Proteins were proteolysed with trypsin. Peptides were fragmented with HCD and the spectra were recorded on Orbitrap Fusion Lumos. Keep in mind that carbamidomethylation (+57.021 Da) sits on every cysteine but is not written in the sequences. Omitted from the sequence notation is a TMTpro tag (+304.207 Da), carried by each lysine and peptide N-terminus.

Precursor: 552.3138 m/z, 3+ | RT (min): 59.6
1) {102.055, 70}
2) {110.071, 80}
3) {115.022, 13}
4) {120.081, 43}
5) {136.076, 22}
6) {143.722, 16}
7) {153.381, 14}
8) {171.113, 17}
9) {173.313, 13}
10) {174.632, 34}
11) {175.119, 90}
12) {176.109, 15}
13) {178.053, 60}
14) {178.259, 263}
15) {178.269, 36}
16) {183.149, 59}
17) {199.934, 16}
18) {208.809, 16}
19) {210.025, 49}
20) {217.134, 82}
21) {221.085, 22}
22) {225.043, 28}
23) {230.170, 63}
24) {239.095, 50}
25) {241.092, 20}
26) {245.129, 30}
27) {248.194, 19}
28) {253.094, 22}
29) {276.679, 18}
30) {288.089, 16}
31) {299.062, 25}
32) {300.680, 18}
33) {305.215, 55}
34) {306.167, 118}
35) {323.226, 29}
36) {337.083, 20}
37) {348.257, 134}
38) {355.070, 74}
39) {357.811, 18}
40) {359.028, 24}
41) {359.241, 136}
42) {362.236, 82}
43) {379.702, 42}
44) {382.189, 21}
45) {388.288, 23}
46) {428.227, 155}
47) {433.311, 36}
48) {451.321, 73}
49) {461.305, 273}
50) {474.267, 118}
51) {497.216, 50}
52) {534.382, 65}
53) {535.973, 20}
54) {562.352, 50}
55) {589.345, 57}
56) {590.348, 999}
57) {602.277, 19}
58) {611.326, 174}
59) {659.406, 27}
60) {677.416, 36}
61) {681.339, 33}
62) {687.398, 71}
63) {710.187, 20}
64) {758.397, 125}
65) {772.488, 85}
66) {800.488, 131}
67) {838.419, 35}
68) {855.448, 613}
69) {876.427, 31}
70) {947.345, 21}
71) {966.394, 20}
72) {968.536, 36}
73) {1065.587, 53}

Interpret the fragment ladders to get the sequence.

A neutral mass of 1653.920 Da follows from the precursor at m/z 552.3138 with charge 3+.

y fragments, read from the C-terminus, starting with one water and one proton (19.018):
y1 175.119: +156.101 = R
y3 359.241: +184.122 = tentatively A + L/I, order unknown
y4 474.267: +115.026 = D
y5 611.326: +137.059 = H
y6 758.397: +147.071 = F
y7 855.448: +97.051 = P
y8 968.536: +113.088 = L/I
y9 1065.587: +97.051 = P
Whole peptide (MH+) minus the last y ion: 589.34 = tentatively E + R, or V + W, after taking off the terminal +304.21, order unknown

b series, N-terminal end first, starting from the mass of a proton (1.007):
b1 362.236: +361.229 = G with the terminal +304.21
b2 461.305: +99.069 = V
b3 590.348: +129.043 = E
b4 687.398: +97.050 = P
b5 800.488: +113.090 = L/I

From these steps alone: GVEPLPFHD[184.122 Da]R. L stands for leucine or isoleucine, which have the same mass.

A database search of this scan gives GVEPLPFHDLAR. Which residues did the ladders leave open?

Gap 184.122 -> LA (184.121)
Peptide mass: 1653.916 Da (calculated).

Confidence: 0.99
Fragment ions:
102.055,immonium E
110.071,immonium H
120.081,immonium F
175.119,y1
217.134,int(PF-CO)
245.129,int(PF)
253.094,int(HD)
305.215,intact tag
306.167,y5 2+
359.241,y3
362.236,b1
379.702,y6 2+
382.189,int(PFH)
428.227,y7 2+
433.311,a2
461.305,b2
474.267,y4
497.216,int(PFHD)
562.352,a3
590.348,b3
611.326,y5
659.406,a4
681.339,int(PFHDLA)
687.398,b4
758.397,y6
772.488,a5
800.488,b5
838.419,y7-NH3
855.448,y7
968.536,y8
1065.587,y9